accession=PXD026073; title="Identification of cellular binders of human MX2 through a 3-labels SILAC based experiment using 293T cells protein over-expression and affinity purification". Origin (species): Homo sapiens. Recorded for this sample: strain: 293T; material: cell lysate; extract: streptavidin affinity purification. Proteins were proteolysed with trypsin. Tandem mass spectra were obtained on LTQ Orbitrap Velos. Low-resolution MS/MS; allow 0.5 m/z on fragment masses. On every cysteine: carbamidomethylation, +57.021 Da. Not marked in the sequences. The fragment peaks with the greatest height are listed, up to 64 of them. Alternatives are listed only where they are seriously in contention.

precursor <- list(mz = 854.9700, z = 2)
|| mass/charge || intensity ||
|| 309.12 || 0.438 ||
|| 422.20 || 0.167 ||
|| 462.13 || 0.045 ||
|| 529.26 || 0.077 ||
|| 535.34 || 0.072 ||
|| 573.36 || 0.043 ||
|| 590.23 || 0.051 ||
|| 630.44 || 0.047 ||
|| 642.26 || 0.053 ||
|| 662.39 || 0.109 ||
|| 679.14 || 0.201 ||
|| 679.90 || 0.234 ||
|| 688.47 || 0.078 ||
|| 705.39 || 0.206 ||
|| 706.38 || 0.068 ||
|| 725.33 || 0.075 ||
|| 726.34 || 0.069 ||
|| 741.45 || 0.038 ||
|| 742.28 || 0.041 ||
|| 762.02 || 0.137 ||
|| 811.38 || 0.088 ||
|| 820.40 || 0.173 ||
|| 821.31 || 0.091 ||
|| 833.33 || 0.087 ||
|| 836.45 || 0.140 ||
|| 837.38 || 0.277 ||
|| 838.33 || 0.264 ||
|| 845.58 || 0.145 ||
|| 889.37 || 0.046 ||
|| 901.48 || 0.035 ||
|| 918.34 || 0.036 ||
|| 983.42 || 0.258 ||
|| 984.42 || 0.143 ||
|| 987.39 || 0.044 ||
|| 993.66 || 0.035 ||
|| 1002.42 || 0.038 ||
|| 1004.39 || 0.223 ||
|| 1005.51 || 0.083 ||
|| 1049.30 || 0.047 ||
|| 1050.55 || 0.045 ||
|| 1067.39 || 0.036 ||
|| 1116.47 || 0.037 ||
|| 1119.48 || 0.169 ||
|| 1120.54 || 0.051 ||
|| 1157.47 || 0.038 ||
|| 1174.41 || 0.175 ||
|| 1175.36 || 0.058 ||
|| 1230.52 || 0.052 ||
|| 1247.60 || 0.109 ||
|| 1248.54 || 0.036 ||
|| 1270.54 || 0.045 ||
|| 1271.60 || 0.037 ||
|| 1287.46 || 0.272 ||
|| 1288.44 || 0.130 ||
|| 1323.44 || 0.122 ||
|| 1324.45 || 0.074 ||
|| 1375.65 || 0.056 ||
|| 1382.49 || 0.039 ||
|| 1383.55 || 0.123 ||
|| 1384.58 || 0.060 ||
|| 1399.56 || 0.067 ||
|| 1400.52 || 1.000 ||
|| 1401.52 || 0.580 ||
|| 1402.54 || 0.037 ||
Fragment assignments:
y3 +PGK(+8.01)	309.12
y4 +L	422.20
y5 +I	535.34
y7 +GI	705.39
y8 +D	820.40
y9 +Y	983.42
y10 +K(+8.01)	1119.48
y11 +Q	1247.60
y12 +Q	1375.65
y13++ +F	762.02
b3 +WFQ	462.13
b4 +Q	590.23
b6 +K(+8.01)Y	889.37
b7 +D	1004.39
b9 +GI	1174.41
b10 +I	1287.46
b11 +L	1400.52
y11-NH3	1230.52
b7-NH3	987.39
b9-NH3	1157.47
b10-NH3	1270.54
b11-NH3	1383.55
y7 isotope	706.38
y8 isotope	821.31
y9 isotope	984.42
b7 isotope	1005.51
y10 isotope	1120.54
b9 isotope	1175.36
y11 isotope	1248.54
b10-NH3 isotope	1271.60
b10 isotope	1288.44
b11-NH3 isotope	1384.58
b11 isotope	1401.52
Assignment: WFQQK(+8.01)YDGIILPGK(+8.01) (99%)
Mods: a heavy SILAC label on K5 and a heavy SILAC label on K14
Elemental formula: C70[13C]12H121N15[15N]4O20
Calculated monoisotopic mass: 1707.9319 Da
Matched intensity: 66%
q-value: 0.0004
Protein match: Large ribosomal subunit protein uL5 (RPL11, P62913)
Species: Homo sapiens